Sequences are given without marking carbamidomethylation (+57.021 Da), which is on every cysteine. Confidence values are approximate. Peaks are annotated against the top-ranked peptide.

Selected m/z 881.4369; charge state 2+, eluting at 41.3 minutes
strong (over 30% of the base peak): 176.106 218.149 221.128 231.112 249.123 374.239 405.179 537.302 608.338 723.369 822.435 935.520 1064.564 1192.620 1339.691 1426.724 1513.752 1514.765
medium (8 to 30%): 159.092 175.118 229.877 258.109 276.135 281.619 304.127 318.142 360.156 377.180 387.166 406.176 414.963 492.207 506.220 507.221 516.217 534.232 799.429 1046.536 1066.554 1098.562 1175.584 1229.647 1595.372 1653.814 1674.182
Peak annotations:
218.149: y2+ +AK
374.239: y4+ +GV
537.302: y5+ +Y
608.338: y6+ +A
723.369: y7+ +D
822.435: y8+ +V
935.520: y9+ +I
1064.564: y10+ +E
1192.620: y11+ +Q
1339.691: y12+ +F
1426.724: y13+ +S
1513.752: y14+ +S
249.123: b2+ +FT
1175.584: y11-NH3+
231.112: b2-H2O+
318.142: b3-H2O+
405.179: b4-H2O+
221.128: a2+
258.109: internal QE
276.135: internal FQ
492.207: internal SFQE
1514.765: y14+ iso1
Interpretation: FTSSFQEIVDAYGVAK
How sure: firm
Alternatives: n/a
Molecular formula: C81H120N18O26 | Precursor error: -1.6 ppm | Intensity explained: 73% | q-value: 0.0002

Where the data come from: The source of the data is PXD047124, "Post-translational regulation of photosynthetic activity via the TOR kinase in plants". The specimen is from Nicotiana benthamiana. Sample details: material: leaf; treatment: biotin labelling; extract: streptavidin enrichment of biotinylated proteins. Protease used: trypsin. Instrument used: Q Exactive. Fragmentation used: HCD.